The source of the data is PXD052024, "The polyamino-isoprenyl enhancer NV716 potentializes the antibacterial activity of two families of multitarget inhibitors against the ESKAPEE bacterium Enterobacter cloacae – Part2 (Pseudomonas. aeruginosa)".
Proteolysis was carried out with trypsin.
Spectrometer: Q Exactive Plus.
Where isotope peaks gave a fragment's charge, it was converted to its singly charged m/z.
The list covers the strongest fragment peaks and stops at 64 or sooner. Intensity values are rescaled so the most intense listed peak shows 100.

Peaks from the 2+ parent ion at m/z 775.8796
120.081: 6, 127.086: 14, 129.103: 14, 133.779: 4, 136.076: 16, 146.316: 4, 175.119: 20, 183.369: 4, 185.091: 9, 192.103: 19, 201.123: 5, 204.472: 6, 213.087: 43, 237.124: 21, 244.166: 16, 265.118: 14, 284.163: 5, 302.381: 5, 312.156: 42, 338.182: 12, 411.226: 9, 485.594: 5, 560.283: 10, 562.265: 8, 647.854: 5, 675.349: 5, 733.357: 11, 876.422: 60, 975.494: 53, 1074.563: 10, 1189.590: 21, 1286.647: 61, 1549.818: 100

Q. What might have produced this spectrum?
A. YTPDVVSNIC[Carbamidomethyl]GTPK (prob. 0.99)

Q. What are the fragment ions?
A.
244.17 y2+
562.27 y5+
675.35 y6+
975.49 y9+
1074.56 y10+
1189.59 y11+
1286.65 y12+
265.12 b2+
129.10 y1-H2O+
237.12 a2+
185.09 internal PD-CO
213.09 internal PD
312.16 internal PDV
411.23 internal PDVV
136.08 imm. Y

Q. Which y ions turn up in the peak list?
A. y2, y5, y6, y9, y10, y11 and y12.

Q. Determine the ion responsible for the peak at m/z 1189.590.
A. The annotation at m/z 1189.590 is y11+, which stands for the last 11 residues (DVVSNICGTPK), charge 1+.

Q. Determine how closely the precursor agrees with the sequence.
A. theoretical_mz=775.8796; error=0.0 ppm.